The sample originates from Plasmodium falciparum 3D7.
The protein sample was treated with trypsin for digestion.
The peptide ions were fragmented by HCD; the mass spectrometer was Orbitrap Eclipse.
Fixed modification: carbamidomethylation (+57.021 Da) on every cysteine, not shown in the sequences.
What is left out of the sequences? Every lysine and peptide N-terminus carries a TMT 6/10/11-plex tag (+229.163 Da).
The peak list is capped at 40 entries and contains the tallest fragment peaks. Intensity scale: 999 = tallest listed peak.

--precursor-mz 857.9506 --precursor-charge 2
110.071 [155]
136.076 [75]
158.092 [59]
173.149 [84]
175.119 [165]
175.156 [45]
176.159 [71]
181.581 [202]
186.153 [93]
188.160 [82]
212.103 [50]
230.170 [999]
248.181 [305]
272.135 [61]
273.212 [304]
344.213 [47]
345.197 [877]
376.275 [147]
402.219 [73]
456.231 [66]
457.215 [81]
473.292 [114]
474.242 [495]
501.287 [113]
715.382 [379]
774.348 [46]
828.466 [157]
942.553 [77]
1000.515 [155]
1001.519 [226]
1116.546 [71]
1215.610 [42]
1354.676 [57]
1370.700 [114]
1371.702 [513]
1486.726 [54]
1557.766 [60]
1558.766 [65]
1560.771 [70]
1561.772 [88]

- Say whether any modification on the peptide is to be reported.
  Yes. Modification(s): deamidation on N1.

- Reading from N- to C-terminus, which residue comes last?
  It is arginine (R).

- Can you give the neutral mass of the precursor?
  The neutral mass is 1713.887 Da, from (m/z − 1.00728) × 2.

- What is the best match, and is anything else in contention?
  N[Deamidated]GVVDIIANDQGNR (0.99)

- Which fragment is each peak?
  m/z 158.092: y1-NH3
m/z 175.119: y1
m/z 230.170: whole tag
m/z 272.135: y2-NH3
m/z 345.197: b1
m/z 402.219: b2
m/z 456.231: y4-H2O
m/z 457.215: y4-NH3
m/z 473.292: a3
m/z 474.242: y4
m/z 501.287: b3
m/z 715.382: b5
m/z 774.348: y7
m/z 828.466: b6
m/z 1000.515: y9
m/z 1370.700: y13

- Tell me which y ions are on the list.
  y1, y4, y7, y9 and y13.

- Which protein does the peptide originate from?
  Heat shock 70 kDa protein (PF3D7_0831700, K7NTP5), residues 52 to 65.

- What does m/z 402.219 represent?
  Peak at m/z 402.219, assigned b2: the first 2 residues (NG), charge 1+.

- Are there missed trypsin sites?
  No, none.